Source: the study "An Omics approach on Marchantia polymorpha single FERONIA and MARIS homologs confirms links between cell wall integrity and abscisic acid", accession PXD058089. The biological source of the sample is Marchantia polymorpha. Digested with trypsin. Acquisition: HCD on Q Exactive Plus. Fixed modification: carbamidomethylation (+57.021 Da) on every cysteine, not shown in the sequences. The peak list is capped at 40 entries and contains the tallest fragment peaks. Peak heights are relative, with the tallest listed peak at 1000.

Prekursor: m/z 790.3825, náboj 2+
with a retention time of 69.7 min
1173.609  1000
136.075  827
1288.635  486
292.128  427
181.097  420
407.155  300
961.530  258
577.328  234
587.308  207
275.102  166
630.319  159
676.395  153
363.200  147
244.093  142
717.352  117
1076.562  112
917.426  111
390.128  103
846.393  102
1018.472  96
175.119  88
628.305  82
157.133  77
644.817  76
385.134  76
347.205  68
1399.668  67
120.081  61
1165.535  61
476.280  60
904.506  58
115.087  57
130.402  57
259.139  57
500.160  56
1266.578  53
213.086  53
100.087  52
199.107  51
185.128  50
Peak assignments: 136.08: imm. Y | 175.12: y(1)+ | 213.09: int. DP | 244.09: int. QD | 275.10: b(2)-NH3+ | 292.13: b(2)+ | 363.20: y(3)+ | 385.13: int. DPDG | 390.13: b(3)-NH3+ | 407.16: b(3)+ | 476.28: y(4)+ | 577.33: y(5)+ | 587.31: y(11)++ | 644.82: y(12)++ | 676.40: y(6)+ | 904.51: y(8)+ | 961.53: y(9)+ | 1076.56: y(10)+ | 1173.61: y(11)+ | 1288.64: y(12)+ | 1399.67: y(13)-NH3+
Best hit: YQDPDGDLVTITSR [very high]
Modifications: none | Chemical formula: C67H106N18O26 | Theoretical neutral mass: 1578.7526 Da | Precursor mass error: -1.3 ppm | Bonds covered: 10 of 13